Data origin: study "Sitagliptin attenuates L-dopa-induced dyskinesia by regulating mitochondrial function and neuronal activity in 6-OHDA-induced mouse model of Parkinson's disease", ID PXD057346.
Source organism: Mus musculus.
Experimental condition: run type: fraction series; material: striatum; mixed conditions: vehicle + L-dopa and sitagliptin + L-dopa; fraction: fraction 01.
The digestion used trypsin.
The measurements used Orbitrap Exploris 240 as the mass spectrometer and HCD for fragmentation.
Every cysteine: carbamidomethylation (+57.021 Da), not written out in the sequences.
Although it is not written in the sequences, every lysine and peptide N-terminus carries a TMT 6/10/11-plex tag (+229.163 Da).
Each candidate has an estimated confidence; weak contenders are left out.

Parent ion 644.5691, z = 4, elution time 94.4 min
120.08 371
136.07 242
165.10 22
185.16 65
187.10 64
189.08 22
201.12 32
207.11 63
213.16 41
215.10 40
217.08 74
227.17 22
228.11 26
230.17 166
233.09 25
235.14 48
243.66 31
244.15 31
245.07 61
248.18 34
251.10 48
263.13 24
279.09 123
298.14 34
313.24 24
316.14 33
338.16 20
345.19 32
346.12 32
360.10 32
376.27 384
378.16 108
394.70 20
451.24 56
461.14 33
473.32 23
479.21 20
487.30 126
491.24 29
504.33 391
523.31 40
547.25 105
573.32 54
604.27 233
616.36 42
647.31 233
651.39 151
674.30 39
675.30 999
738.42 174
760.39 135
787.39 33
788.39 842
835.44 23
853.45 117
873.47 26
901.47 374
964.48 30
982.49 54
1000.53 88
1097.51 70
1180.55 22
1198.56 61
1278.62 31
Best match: DSN(deam)GAILVYDVTDEDSFQK [firm, 98%]
Modified residues: deamidation on N3
Elemental formula: C107[13C]8H177N23[15N]2O41
Theoretical neutral mass: 2574.2743 Da
Error: -10.5 ppm
Bonds covered: 16 of 18
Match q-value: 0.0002
Organism: Mus musculus
Measured neutral mass: 2574.247 Da
Residues the ladder does not order: S2-N3, Y9-D10
Matched peaks:
120.08	imm(F)
136.07	imm(Y)
185.16	internal LV-CO
187.10	internal DV-CO
189.08	internal TD-CO
201.12	internal VT
213.16	internal LV
215.10	internal DV
217.08	internal TD
227.17	internal IL
230.17	whole tag
235.14	internal VY-CO
244.15	y2-NH3++
245.07	internal DE
251.10	internal YD-CO
263.13	internal VY
279.09	internal YD
298.14	internal DVT-H2O
316.14	internal DVT
345.19	b1
346.12	internal TDE
360.10	internal DED
376.27	y1
378.16	internal VYD
461.14	internal TDED
479.21	internal YDVT
487.30	y2-NH3
491.24	internal LVYD
504.33	y2
547.25	b3
604.27	b4
647.31	a5
651.39	y3
675.30	b5
738.42	y4
760.39	a6
788.39	b6
835.44	y5-H2O
853.45	y5
873.47	a7
901.47	b7
964.48	y6-H2O
982.49	y6
1000.53	b8
1097.51	y7
1180.55	y8-H2O
1198.56	y8
1278.62	b10